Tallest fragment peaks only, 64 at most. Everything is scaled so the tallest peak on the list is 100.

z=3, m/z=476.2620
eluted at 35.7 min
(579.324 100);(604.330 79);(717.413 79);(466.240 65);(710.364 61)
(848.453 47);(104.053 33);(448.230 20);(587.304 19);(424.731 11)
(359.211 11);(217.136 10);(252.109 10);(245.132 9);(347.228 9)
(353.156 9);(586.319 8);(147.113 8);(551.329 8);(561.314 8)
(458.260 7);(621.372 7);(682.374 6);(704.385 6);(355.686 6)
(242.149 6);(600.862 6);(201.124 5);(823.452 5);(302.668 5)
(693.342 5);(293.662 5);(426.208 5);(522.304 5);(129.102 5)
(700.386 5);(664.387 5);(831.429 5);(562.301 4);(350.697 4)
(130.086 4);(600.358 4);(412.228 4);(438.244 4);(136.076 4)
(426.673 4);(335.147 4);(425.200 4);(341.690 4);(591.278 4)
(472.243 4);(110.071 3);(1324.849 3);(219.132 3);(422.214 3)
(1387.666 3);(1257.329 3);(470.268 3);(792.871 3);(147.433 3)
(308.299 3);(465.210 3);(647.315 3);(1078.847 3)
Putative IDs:
1. NHTLIMLQETVK [firm]
Mods: none
Theoretical neutral mass: 1425.7650 Da
Intensity explained: 88%
Order not fixed by the main ion series: N1-H2, Q8-E9, T10-V11
Interpreted peaks: [(104.05, "immonium M"), (110.07, "immonium H"), (129.10, "y1-H2O"), (130.09, "y1-NH3"), (147.11, "y1"), (201.12, "int TV"), (217.14, "int IM-CO"), (242.15, "int LQ"), (245.13, "int IM"), (252.11, "b2"), (293.66, "y5-H2O++"), (302.67, "y5++"), (335.15, "b3-H2O"), (347.23, "y3"), (350.70, "y6-NH3++"), (353.16, "b3"), (355.69, "b6++"), (359.21, "y6++"), (412.23, "b7++"), (424.73, "y7++"), (438.24, "a4"), (448.23, "b4-H2O"), (458.26, "y4-H2O"), (466.24, "b4"), (472.24, "int LQET"), (551.33, "a5"), (561.31, "b5-H2O"), (562.30, "b5-NH3"), (579.32, "b5"), (586.32, "y5-H2O"), (587.30, "y5-NH3"), (604.33, "y5"), (682.37, "a6"), (693.34, "b6-NH3"), (700.39, "y6-NH3"), (710.36, "b6"), (717.41, "y6"), (823.45, "b7"), (831.43, "y7-NH3"), (848.45, "y7")]

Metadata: Conditions of this sample: run type: standard. The experiment used HCD for fragmentation. No biological sample was used; the peptides were synthesised.